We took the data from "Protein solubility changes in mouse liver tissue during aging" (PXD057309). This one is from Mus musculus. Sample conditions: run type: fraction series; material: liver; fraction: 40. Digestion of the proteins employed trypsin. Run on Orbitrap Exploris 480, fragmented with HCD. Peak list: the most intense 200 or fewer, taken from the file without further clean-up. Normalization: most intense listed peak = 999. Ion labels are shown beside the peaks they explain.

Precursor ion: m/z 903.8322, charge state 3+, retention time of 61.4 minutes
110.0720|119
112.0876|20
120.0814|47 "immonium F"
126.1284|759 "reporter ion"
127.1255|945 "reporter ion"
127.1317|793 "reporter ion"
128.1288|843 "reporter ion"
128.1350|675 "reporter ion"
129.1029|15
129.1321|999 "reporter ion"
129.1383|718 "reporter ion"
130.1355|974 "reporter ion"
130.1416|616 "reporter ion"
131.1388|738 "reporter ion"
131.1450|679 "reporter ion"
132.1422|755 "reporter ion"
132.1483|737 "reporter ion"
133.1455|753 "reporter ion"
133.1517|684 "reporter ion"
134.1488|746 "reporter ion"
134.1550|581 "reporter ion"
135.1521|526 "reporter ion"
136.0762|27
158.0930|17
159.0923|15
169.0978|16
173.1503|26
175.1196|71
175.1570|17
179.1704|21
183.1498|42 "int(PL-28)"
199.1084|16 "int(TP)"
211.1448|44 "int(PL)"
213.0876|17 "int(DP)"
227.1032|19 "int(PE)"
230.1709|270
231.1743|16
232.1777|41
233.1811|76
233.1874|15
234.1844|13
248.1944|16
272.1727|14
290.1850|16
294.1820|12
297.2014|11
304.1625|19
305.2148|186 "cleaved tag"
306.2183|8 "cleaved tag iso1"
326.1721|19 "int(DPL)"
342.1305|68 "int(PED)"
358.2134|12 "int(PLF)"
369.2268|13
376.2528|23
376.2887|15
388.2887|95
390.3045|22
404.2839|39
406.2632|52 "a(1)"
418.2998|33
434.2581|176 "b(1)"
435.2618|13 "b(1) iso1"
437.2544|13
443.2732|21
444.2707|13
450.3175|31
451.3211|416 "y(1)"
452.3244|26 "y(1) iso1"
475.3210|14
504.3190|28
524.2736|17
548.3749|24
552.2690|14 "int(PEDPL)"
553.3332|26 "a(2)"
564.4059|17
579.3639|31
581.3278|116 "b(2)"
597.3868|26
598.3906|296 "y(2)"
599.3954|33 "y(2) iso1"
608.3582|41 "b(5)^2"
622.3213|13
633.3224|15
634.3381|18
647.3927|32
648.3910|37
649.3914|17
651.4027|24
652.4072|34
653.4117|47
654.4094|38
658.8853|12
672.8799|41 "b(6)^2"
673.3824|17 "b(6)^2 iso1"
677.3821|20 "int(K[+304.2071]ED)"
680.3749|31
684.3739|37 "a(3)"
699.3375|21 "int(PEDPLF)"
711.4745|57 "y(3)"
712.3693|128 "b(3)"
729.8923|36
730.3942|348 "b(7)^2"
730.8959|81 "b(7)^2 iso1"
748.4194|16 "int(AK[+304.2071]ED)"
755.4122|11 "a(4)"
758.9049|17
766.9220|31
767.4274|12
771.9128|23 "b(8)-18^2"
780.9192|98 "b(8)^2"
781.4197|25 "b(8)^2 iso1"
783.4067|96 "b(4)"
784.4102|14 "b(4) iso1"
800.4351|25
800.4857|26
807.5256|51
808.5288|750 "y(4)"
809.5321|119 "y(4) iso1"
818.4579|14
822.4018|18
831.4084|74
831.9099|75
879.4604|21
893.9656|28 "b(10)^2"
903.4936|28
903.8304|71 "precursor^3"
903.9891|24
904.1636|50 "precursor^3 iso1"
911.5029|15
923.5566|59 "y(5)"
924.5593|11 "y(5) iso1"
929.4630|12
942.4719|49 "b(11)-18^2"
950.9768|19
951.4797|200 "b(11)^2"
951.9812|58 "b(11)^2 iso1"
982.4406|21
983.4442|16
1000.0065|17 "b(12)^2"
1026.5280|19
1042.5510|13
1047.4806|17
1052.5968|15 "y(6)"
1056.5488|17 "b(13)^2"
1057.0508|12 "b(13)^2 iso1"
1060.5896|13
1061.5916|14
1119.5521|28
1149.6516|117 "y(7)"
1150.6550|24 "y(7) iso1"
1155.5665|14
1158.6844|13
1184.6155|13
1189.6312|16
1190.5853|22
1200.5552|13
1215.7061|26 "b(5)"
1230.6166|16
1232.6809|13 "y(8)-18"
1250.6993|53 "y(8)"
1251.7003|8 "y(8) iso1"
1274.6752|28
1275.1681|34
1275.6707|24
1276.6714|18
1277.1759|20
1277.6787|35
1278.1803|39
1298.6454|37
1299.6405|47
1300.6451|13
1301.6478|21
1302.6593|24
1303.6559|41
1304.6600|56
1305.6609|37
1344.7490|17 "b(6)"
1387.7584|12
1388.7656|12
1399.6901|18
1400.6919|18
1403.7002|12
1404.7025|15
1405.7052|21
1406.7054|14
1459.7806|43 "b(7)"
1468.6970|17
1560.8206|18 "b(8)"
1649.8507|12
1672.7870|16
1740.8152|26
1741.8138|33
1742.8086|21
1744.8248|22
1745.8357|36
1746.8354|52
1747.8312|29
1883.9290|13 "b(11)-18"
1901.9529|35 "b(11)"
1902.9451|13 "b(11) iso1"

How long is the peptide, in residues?
Residues: 15.

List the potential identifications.
[+304.2071]-EFMAK[+304.2071]EDTPEDPLFK[+304.2071], probability 0.99

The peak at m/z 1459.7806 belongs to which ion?
m/z 1459.7806: b(7), the first 7 residues (EFMAKED), charge 1+.